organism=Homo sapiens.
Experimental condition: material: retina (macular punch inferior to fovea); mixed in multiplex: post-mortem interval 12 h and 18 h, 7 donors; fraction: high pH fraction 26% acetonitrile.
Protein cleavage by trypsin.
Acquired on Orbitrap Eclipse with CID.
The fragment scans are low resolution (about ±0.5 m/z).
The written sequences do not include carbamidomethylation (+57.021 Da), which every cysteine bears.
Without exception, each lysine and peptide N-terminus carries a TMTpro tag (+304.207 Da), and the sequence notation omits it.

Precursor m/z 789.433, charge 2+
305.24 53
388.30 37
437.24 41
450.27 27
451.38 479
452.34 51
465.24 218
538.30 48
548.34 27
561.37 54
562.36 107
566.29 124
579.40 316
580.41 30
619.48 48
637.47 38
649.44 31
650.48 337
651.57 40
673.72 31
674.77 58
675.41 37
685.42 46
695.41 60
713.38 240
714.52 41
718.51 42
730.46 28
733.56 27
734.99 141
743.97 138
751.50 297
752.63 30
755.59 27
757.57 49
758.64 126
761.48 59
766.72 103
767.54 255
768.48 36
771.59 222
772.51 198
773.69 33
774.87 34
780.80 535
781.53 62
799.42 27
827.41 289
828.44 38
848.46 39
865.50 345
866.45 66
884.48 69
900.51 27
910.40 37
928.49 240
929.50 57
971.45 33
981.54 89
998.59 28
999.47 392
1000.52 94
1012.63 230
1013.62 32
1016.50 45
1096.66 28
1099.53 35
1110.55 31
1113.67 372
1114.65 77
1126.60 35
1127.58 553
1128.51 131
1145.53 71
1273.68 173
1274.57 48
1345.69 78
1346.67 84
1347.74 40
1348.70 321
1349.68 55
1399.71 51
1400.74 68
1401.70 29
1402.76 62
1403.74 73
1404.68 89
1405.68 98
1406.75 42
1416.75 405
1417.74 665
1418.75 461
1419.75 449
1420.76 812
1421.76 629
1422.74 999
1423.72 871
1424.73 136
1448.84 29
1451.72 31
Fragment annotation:
| m/z | ion |
|---|---|
| 451.38 | y3 |
| 1012.63 | y5 |
| 1126.60 | y6 |
| 566.29 | b2 |
| 695.41 | b3 |
| 1127.58 | b4 |
| 1403.74 | b6 |
| 305.24 | y2-NH3 |
| 548.34 | b2-H2O |
| 538.30 | a2 |
| 780.80 | p-H2O(2+) |
| 1013.62 | y5 13C |
| 1128.51 | b4 13C |
Interpretation: FNEKEM[+15.9949]R
Probability: 0.90
Modifications: oxidation on M6
Elemental formula: C56[13C]14H114N14[15N]4O20S
Monoisotopic mass: 1576.8529 Da
Matched intensity: 15%
Backbone bonds with an ion: 5 of 6
Protein match: 1-acyl-sn-glycerol-3-phosphate acyltransferase epsilon (AGPAT5, Q9NUQ2)
Measured neutral mass: 1576.851 Da